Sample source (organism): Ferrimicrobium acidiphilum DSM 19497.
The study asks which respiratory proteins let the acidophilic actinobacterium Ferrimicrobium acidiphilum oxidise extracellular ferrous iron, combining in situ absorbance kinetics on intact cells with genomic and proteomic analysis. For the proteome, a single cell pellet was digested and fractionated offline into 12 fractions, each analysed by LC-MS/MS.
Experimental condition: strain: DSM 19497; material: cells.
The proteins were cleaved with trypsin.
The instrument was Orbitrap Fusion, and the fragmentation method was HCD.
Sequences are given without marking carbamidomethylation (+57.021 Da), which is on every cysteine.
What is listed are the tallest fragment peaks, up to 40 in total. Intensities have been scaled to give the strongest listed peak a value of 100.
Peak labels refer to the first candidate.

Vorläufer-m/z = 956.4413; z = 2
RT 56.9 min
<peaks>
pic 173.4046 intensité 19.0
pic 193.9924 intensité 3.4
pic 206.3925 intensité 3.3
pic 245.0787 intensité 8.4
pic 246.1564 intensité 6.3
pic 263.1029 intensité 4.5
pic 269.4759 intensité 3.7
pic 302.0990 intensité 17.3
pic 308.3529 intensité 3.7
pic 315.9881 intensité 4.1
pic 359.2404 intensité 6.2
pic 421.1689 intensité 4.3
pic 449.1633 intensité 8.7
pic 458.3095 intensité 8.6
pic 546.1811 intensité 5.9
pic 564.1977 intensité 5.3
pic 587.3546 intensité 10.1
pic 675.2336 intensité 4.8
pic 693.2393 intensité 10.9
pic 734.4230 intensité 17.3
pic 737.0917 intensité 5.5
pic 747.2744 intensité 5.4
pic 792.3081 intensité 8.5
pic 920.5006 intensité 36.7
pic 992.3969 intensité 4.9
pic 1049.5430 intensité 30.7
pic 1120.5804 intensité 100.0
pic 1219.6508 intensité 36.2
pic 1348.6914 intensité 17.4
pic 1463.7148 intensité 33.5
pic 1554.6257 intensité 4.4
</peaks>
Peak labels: 246.16 y2 +AR, 359.24 y3 +L, 458.31 y4 +V, 587.35 y5 +E, 734.42 y6 +F, 920.50 y7 +W, 1049.54 y8 +E, 1120.58 y9 +A, 1219.65 y10 +V, 1348.69 y11 +E, 1463.71 y12 +D, 245.08 b2 +DE, 302.10 b3 +G, 449.16 b4 +F, 564.20 b5 +D, 693.24 b6 +E, 792.31 b7 +V, 992.40 b9 +AE, 546.18 b5-18, 675.23 b6-18, 263.10 internal FD
Peptide: DEGFDEVAEWFEVLAR
Match confidence: 0.99
Mods: none | Formula: C87H122N20O29 | Precursor error: -0.3 ppm | Intensity explained: 87% | Protein's organism: Ferrimicrobium acidiphilum